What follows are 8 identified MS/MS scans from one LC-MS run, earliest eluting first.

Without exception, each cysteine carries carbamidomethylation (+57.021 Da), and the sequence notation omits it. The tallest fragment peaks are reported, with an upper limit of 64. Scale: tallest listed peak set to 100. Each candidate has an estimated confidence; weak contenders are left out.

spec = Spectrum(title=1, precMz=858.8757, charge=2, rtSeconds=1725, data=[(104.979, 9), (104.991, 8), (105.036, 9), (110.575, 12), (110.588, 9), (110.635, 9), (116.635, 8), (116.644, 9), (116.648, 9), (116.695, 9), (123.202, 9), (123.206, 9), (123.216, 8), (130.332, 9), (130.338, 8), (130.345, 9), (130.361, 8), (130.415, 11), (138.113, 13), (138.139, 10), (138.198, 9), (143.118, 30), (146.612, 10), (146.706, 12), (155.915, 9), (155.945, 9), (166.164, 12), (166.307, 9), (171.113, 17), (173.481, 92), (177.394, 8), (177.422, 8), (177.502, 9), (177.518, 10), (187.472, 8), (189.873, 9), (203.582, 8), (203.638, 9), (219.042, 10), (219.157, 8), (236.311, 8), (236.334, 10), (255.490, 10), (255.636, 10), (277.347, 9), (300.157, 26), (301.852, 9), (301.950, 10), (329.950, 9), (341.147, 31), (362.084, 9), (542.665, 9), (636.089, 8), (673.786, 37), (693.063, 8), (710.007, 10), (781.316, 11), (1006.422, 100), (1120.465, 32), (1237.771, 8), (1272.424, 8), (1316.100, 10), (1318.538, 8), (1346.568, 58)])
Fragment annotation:
ion	m/z
y7	781.316
y9 +PQ	1006.422
y10 +N	1120.465
y12 +PE	1346.568
y12^2	673.786
b2 +GL	171.113
b3 +E	300.157
a2	143.118
internal-PEN	341.147
Matches:
  GLEAPENPQSGCAACR (confidence 0.90)
PTMs: only the fixed ones

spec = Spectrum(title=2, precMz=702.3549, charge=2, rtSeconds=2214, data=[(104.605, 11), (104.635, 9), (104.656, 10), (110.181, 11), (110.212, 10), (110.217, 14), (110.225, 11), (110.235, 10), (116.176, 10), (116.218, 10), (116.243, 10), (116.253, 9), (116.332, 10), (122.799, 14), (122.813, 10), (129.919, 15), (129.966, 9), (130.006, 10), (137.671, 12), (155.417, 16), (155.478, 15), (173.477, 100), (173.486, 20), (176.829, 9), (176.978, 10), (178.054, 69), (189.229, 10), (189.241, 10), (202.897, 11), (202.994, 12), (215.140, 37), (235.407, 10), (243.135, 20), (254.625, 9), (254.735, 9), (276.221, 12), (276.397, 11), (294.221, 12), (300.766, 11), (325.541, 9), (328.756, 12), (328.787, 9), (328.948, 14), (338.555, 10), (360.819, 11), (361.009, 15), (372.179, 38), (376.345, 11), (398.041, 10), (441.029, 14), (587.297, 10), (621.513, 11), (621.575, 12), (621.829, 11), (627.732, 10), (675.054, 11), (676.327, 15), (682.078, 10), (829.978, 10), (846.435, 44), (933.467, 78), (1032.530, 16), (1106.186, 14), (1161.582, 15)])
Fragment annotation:
ion	m/z
y6	676.327
y8 +GL	846.435
y9 +S	933.467
y10 +V	1032.530
y11 +E	1161.582
b2 +LE	243.135
b3 +E	372.179
a2	215.140
Matches:
  LEEVSGLTAEEAR (confidence 0.90)
PTMs: none

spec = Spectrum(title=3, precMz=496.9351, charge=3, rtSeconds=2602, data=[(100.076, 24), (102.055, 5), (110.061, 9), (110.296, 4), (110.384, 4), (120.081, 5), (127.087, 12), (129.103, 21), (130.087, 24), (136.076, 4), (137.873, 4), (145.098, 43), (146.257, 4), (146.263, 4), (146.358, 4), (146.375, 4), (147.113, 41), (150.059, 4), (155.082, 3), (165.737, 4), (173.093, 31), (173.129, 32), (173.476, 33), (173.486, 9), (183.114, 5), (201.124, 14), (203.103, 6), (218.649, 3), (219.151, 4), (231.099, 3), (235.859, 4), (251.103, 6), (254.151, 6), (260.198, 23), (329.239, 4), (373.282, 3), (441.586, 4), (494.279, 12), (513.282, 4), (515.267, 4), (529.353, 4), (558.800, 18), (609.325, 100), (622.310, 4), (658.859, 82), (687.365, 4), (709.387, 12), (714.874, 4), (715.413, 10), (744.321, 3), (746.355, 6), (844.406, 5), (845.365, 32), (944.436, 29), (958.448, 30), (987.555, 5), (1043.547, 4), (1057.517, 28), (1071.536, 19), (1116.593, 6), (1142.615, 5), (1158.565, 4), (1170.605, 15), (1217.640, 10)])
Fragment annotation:
ion	m/z
y1 +K	147.113
y2 +I	260.198
y3 +I	373.282
y8	987.555
y8^2	494.279
y9 +E	1116.593
y9^2	558.800
y10 +T	1217.640
y10^2	609.325
y11^2 +V	658.859
y12^2 +T	709.387
b2 +AT	173.093
y1-18	129.103
y1-17	130.087
b2-18	155.082
b3-18	254.151
a2	145.098
internal-TV-28	173.129
internal-TV-18	183.114
internal-TV	201.124
internal-TE-28	203.103
internal-TE	231.099
imm. E	102.055
Matches:
  ATVTEAEREEIIK (confidence 0.99)
PTMs: none

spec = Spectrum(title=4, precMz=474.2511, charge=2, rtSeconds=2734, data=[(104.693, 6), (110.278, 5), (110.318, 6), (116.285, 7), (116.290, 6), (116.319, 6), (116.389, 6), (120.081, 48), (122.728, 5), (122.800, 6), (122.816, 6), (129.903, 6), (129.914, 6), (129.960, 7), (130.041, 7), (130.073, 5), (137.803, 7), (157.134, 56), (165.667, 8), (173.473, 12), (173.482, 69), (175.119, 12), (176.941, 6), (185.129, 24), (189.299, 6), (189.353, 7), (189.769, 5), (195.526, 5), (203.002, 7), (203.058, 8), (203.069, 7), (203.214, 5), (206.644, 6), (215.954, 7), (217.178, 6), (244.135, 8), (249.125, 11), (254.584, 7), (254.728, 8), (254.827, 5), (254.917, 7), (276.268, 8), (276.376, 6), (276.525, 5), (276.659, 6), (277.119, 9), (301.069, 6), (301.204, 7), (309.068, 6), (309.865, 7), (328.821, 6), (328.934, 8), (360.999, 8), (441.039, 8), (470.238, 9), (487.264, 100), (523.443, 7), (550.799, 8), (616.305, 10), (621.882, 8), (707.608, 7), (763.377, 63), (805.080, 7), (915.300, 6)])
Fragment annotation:
ion	m/z
y1 +R	175.119
y5	487.264
y5^2	244.135
y6 +E	616.305
y7 +F	763.377
b2 +AL	185.129
y5-17	470.238
a2	157.134
internal-FE-28	249.125
internal-FE	277.119
imm. F	120.081
Matches:
  ALFEPGSAR (confidence 0.98)
PTMs: none

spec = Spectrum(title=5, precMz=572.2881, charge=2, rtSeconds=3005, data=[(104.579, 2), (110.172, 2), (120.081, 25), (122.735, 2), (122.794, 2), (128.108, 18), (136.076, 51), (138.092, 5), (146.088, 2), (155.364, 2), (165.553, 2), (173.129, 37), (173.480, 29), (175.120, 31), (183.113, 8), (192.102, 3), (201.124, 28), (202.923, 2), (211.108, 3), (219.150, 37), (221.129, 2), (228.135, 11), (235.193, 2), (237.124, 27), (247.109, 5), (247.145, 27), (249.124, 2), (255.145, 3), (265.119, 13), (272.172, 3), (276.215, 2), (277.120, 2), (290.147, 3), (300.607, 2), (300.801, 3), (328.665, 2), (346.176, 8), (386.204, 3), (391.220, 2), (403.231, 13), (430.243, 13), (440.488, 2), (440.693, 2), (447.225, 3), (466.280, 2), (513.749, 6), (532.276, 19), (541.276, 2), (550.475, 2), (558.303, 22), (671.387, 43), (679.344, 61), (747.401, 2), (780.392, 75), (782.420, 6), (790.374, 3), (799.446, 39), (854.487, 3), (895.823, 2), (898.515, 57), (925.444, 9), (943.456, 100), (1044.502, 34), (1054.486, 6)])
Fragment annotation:
ion	m/z
y1 +R	175.120
y2 +D	290.147
y3 +L	403.231
y4 +E	532.276
y5 +F	679.344
y6 +T	780.392
y7 +Y	943.456
y8 +T	1044.502
b2 +VT	201.124
y3-17	386.204
y7-18	925.444
y8-18^2	513.749
b2-18	183.113
b3-18	346.176
b4-18	447.225
a2	173.129
internal-TF-28	221.129
internal-TY-28	237.124
internal-TY-18	247.109
internal-TF	249.124
internal-TY	265.119
internal-FE	277.120
imm. F	120.081
imm. Y	136.076
Matches:
  VTYTFELDR (confidence 0.99)
PTMs: none
Probable co-eluting peptide: FVVQLQGTPR/2 at m/z 572.83, with b2 247.145, y2 272.172, y4 430.243, y5 558.303, y6 671.387, y7 799.446, y8 898.515

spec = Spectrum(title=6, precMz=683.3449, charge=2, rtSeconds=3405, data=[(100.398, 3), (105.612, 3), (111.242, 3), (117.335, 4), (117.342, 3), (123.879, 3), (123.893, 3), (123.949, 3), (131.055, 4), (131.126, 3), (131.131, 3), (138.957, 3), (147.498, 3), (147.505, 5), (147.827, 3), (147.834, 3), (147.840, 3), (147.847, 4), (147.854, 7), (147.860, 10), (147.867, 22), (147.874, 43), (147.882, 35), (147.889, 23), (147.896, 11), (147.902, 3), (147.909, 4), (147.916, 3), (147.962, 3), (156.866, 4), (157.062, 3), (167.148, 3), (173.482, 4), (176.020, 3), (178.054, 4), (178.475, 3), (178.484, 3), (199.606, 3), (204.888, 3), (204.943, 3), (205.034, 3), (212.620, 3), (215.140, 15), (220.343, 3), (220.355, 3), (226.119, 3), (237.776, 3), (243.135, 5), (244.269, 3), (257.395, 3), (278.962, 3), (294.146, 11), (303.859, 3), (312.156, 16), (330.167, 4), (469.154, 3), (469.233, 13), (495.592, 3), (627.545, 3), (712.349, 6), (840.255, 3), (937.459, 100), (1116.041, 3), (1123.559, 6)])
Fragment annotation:
ion	m/z
y6	712.349
y8 +PQ	937.459
y8^2	469.233
y10 +SV	1123.559
b2 +EL	243.135
b3 +S	330.167
b3-18	312.156
a2	215.140
Matches:
  ELSVPQGTTMFR (confidence 0.90)
PTMs: none

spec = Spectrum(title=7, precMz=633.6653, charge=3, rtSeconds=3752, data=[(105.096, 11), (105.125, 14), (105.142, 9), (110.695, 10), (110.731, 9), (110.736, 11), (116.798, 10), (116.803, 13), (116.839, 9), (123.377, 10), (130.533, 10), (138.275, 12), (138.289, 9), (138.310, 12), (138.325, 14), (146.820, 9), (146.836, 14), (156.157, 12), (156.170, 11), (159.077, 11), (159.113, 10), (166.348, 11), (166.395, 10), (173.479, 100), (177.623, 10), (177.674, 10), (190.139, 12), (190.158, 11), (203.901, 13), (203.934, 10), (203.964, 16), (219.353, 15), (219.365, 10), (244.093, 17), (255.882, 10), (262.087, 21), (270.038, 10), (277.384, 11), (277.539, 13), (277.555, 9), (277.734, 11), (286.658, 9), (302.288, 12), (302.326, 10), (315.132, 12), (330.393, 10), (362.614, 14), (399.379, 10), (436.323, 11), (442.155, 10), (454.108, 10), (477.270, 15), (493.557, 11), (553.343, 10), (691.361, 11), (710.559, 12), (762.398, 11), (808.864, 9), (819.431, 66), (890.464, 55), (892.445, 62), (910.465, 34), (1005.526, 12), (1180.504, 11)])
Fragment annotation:
ion	m/z
y5	477.270
y7 +DV	691.361
y8 +A	762.398
y9 +G	819.431
y10 +A	890.464
b3 +DAG	244.093
b4 +A	315.132
b11	910.465
b11-18	892.445
a2	159.077
Matches:
  DAGAGGIISPAVAGADVATSAK (confidence 0.90)
PTMs: none

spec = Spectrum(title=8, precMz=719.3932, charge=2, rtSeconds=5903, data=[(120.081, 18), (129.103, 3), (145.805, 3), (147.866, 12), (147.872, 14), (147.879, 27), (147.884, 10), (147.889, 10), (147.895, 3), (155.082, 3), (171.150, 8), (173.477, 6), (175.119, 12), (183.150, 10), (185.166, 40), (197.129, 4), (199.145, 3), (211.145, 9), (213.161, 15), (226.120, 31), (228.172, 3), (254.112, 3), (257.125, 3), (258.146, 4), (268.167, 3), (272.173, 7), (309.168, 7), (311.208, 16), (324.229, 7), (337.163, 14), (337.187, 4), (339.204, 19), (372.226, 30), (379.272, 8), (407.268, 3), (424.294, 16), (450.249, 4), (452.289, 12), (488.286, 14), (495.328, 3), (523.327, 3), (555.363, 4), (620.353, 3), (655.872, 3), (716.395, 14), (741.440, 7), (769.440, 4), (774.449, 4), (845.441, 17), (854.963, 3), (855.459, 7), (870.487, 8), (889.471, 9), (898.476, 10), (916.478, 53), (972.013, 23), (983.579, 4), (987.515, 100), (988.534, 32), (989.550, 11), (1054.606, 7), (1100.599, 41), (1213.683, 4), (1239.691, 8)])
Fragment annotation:
ion	m/z
y1 +R	175.119
y8	774.449
y9 +D	889.471
y10 +V	988.534
b4	337.163
b5 +I	450.249
a4	309.168
Matches:
  AGAHIVDTAIGASVR (confidence 0.90)
PTMs: none

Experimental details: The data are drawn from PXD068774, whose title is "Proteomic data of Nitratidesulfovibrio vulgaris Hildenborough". The sample was prepared from Nitratidesulfovibrio vulgaris str. Hildenborough. Experimental condition: strain: Hildenborough DSM 644; material: whole cell pellet; treatment: no sulfamethoxazole; dose: 0 µM; medium: hydrogen, acetate, sulfate; time: day 31, late stationary phase; extract: tryptic digest of crude extract. Cleaved with trypsin. Spectra from Orbitrap Fusion, fragmentation method HCD.